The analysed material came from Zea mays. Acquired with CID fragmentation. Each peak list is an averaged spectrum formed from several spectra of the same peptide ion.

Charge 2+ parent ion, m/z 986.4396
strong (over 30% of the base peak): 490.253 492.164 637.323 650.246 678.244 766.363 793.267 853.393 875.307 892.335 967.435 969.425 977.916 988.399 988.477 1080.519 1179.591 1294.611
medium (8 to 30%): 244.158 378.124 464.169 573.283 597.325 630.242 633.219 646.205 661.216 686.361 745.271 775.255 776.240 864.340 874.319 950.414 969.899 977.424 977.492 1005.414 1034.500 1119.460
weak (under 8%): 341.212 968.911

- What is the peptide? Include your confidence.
  FDDNWDVLNSEFSDLR
Estimated probability: 99%

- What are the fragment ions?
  {"490.253": "y4", "637.323": "y5", "766.363": "y6", "853.393": "y7", "967.435": "y8", "1080.519": "y9", "1179.591": "y10", "1294.611": "y11", "378.124": "b3", "492.164": "b4", "678.244": "b5", "793.267": "b6", "892.335": "b7", "1005.414": "b8", "1119.460": "b9", "950.414": "y8-NH3", "661.216": "b5-NH3", "775.255": "b6-H2O", "776.240": "b6-NH3", "874.319": "b7-H2O", "875.307": "b7-NH3", "988.399": "b8-NH3", "464.169": "a4", "650.246": "a5", "864.340": "a7", "977.424": "p-H2O 2+", "977.916": "p-NH3 2+"}

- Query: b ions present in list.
  b3, b4, b5, b6, b7, b8 and b9.